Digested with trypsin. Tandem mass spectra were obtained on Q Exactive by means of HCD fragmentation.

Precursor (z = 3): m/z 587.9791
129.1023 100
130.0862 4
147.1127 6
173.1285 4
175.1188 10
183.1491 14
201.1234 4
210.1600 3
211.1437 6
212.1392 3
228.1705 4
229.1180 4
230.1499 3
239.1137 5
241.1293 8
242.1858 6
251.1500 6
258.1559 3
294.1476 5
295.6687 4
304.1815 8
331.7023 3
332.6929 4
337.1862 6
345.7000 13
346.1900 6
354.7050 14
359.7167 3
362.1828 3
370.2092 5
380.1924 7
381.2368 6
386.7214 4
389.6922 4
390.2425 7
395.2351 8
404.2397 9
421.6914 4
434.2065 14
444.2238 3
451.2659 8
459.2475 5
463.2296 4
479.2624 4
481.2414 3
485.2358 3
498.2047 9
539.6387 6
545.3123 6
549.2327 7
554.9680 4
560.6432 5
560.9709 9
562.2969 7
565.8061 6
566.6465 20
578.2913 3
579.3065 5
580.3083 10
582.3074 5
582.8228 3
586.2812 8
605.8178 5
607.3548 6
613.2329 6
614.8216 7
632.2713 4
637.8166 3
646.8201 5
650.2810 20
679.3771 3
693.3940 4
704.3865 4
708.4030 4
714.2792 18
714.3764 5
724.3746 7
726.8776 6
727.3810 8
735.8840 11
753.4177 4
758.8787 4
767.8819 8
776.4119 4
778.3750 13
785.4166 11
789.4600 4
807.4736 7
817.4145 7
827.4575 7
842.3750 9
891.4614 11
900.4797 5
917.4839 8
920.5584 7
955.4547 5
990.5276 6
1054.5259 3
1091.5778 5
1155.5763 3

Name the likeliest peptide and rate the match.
{"KVELHTVIKTDGM[Oxidation]M[Oxidation]K": 0.99}

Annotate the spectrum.
129.1023 is y(1)-H2O, 130.0862 is y(1)-NH3, 147.1127 is y(1), 210.1600 is b(2)-H2O, 211.1437 is b(2)-NH3, 228.1705 is b(2), 230.1499 is y(2)-CH4SO, 294.1476 is y(2), 295.6687 is b(5)-NH3^2, 304.1815 is b(5)^2, 345.7000 is b(6)-H2O^2, 346.1900 is b(6)-NH3^2, 354.7050 is b(6)^2, 362.1828 is int. ELH-H2O, 380.1924 is int. ELH, 389.6922 is y(7)-CH4SO^2, 395.2351 is b(7)-H2O^2, 404.2397 is b(7)^2, 421.6914 is y(7)^2, 434.2065 is y(4)-CH4SO, 479.2624 is int. VELH, 481.2414 is int. ELHT, 498.2047 is y(4), 549.2327 is y(5)-CH4SO, 566.6465 is precursor-CH4SO^3, 578.2913 is y(10)^2, 582.3074 is precursor-NH3^3, 607.3548 is b(5), 613.2329 is y(5), 614.8216 is y(11)-CH4SO^2, 637.8166 is y(11)-H2O^2, 646.8201 is y(11)^2, 650.2810 is y(6)-CH4SO, 708.4030 is b(6), 714.2792 is y(6), 735.8840 is y(13)-CH4SO^2, 758.8787 is y(13)-H2O^2, 767.8819 is y(13)^2, 778.3750 is y(7)-CH4SO, 785.4166 is y(14)-CH4SO^2, 789.4600 is b(7)-H2O, 807.4736 is b(7), 817.4145 is y(14)^2, 842.3750 is y(7), 891.4614 is y(8)-CH4SO, 920.5584 is b(8), 955.4547 is y(8), 990.5276 is y(9)-CH4SO, 1054.5259 is y(9), 1091.5778 is y(10)-CH4SO, 1155.5763 is y(10)
Another precursor seems to contribute: TRHSIEYLR, 2+, precursor 587.82. Ions: 175.1188 is y(1), 258.1559 is b(2), 451.2659 is y(3), 580.3083 is y(4), 693.3940 is y(5), 724.3746 is b(6), 917.4839 is y(7)